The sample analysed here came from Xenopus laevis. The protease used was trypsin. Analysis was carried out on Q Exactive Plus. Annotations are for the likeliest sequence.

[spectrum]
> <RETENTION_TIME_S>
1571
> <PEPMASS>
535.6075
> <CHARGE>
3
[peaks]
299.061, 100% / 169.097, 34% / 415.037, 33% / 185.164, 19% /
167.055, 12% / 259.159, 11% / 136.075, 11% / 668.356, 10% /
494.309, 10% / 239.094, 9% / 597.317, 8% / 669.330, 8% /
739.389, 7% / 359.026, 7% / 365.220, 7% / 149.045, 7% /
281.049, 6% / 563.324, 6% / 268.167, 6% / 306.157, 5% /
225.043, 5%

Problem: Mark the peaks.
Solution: 494.309: y4 | 597.317: y5 | 668.356: y6 | 739.389: y7 | 669.330: y13^2 | 169.097: b2 | 268.167: b3 | 365.220: b4 | 563.324: b6

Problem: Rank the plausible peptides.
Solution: PAVPPTTDSAACPHIK
ID confidence: 0.99
Next best: none in contention

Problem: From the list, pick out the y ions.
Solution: y4, y5, y6, y7 and y13.